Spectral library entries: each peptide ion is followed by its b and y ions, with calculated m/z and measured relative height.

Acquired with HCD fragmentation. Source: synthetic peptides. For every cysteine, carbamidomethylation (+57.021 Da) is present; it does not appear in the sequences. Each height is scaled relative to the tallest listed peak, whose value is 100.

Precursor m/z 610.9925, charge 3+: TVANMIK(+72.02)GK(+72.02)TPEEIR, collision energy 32
> {175.119, 82.32} = y1
> {201.123, 100.00} = b2
> {288.203, 41.38} = y2
> {322.174, 15.33} = y5++
> {417.246, 5.31} = y3
> {472.756, 1.96} = y7++
> {517.244, 7.07} = b5
> {546.288, 26.83} = y4
> {630.328, 2.66} = b6
> {643.341, 70.07} = y5
> {643.345, 70.07} = b11++
> {723.387, 5.55} = y11++
> {744.389, 47.17} = y6
> {830.444, 82.52} = b7
> {944.505, 12.72} = y7
> {1001.526, 20.76} = y8
> {1201.642, 28.39} = y9
> {1314.726, 16.69} = y10

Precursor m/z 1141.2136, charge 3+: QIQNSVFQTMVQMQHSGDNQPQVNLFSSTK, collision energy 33
> {147.113, 29.15} = y1
> {242.150, 43.02} = b2
> {422.225, 37.43} = y4
> {569.293, 93.51} = y5
> {796.420, 34.59} = y7
> {1120.600, 100.00} = y10
> {1534.750, 35.62} = y14

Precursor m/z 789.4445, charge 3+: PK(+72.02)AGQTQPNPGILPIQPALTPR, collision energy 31
> {175.119, 35.06} = y1
> {272.172, 9.90} = y2
> {279.174, 0.38} = y5++
> {298.176, 34.91} = b2
> {327.700, 3.49} = y6++
> {328.174, 3.09} = b6++
> {369.213, 12.95} = b3
> {373.219, 10.91} = y3
> {426.235, 6.11} = b4
> {486.303, 0.69} = y4
> {496.798, 7.98} = y9++
> {497.751, 7.23} = b9++
> {546.278, 4.47} = b10++
> {553.340, 7.12} = y10++
> {554.293, 17.80} = b5
> {574.788, 6.30} = b11++
> {654.393, 33.06} = y6
> {686.919, 7.77} = y13++
> {736.399, 1.29} = b14++
> {782.452, 11.28} = y7
> {783.400, 45.04} = b7
> {856.496, 2.74} = y16++
> {856.970, 1.45} = b16++
> {880.452, 0.46} = b8
> {895.536, 3.00} = y8
> {992.589, 100.00} = y9
> {994.495, 21.79} = b9
> {997.557, 5.63} = b19++
> {1105.673, 17.33} = y10
> {1218.757, 1.88} = y11
> {1261.654, 1.38} = b12
> {1275.778, 5.35} = y12
> {1372.831, 9.44} = y13
> {1374.738, 3.97} = b13
> {1583.927, 0.35} = y15

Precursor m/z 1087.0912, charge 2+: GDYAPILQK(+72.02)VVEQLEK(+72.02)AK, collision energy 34
> {147.113, 16.76} = y1
> {173.056, 3.11} = b2
> {218.150, 28.30} = y2
> {336.119, 100.00} = b3
> {407.156, 25.27} = b4
> {418.266, 66.02} = y3
> {504.209, 20.43} = b5
> {547.309, 44.02} = y4
> {617.293, 12.43} = b6
> {660.393, 37.11} = y5
> {730.377, 6.16} = b7
> {788.451, 31.01} = y6
> {858.436, 4.68} = b8
> {884.017, 4.29} = y14++
> {917.494, 63.09} = y7
> {1016.562, 85.64} = y8
> {1058.552, 6.07} = b9
> {1115.631, 78.56} = y9
> {1256.688, 4.27} = b11
> {1315.747, 65.33} = y10
> {1443.805, 40.21} = y11
> {1556.889, 41.92} = y12
> {1669.974, 3.32} = y13
> {1767.026, 28.25} = y14

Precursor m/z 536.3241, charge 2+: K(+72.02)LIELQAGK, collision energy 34
> {147.113, 5.24} = y1
> {204.134, 14.22} = y2
> {275.171, 25.59} = y3
> {314.207, 29.35} = b2
> {403.230, 15.25} = y4
> {427.292, 12.79} = b3
> {516.314, 22.44} = y5
> {556.334, 5.10} = b4
> {645.357, 38.01} = y6
> {669.418, 2.80} = b5
> {758.441, 100.00} = y7
> {871.525, 29.59} = y8

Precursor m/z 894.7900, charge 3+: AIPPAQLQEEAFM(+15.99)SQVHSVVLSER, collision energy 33
> {175.119, 100.00} = y1
> {185.128, 5.06} = b2
> {304.162, 8.23} = y2
> {391.194, 6.74} = y3
> {463.756, 21.84} = y8++
> {504.278, 18.60} = y4
> {577.320, 8.62} = y10++
> {603.346, 25.22} = y5
> {702.414, 14.37} = y6
> {789.446, 43.48} = y7
> {926.505, 53.32} = y8
> {1025.574, 8.95} = y9
> {1077.557, 34.67} = b10
> {1201.094, 25.05} = y21++
> {1240.664, 14.15} = y11

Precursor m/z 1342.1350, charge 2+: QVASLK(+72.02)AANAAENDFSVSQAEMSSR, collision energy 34
> {175.119, 78.76} = y1
> {228.134, 41.11} = b2
> {262.151, 45.53} = y2
> {299.171, 50.39} = b3
> {349.183, 37.92} = y3
> {386.203, 29.44} = b4
> {480.223, 58.98} = y4
> {499.287, 34.62} = b5
> {609.266, 29.13} = y5
> {680.303, 67.87} = y6
> {895.394, 82.91} = y8
> {1081.494, 44.78} = y10
> {1228.563, 100.00} = y11
> {1228.572, 100.00} = y23++
> {1657.712, 46.78} = y15

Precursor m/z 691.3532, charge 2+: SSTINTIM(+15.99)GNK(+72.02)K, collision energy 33
> {147.113, 35.08} = y1
> {175.071, 9.99} = b2
> {276.119, 26.00} = b3
> {347.229, 26.34} = y2
> {389.203, 9.12} = b4
> {461.272, 13.37} = y3
> {518.293, 59.52} = y4
> {604.294, 8.28} = b6
> {665.329, 61.87} = y5
> {778.413, 32.20} = y6
> {879.460, 36.77} = y7
> {993.503, 100.00} = y8
> {1106.587, 19.07} = y9